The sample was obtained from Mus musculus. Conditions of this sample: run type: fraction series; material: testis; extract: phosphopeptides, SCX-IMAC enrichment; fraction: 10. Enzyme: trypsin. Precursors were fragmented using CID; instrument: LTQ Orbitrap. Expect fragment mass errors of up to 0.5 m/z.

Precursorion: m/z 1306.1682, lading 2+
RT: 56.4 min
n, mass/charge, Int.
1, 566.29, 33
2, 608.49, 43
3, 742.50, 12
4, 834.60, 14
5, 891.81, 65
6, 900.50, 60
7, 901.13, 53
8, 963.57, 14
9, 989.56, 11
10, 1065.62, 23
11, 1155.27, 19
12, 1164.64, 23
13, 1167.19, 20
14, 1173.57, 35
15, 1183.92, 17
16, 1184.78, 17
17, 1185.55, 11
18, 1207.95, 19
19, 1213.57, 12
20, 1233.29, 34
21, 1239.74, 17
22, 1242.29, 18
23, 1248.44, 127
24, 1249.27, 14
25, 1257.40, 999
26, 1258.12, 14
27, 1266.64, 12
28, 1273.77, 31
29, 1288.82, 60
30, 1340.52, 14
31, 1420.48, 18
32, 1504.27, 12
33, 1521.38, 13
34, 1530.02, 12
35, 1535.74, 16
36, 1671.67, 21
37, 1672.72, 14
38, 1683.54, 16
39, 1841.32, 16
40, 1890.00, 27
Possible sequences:
#1 (pyro)-QGS(ph)FTIDKPSSNIPIELIPHINK	more likely than not
#2 (pyro)-QGSFT(ph)IDKPSSNIPIELIPHINK	less likely
Precursor neutral mass: 2610.322 Da
Peak assignments (best match): b5-H2O = 566.29, y5 = 608.49, y16++ = 900.50, y8 = 963.57, b21-H2O++ = 1167.19, y10 = 1173.57, b22++ = 1233.29, precursor-H3PO4++ = 1257.40, b13-H3PO4 = 1340.52, y15 = 1671.67, y15 13C = 1672.72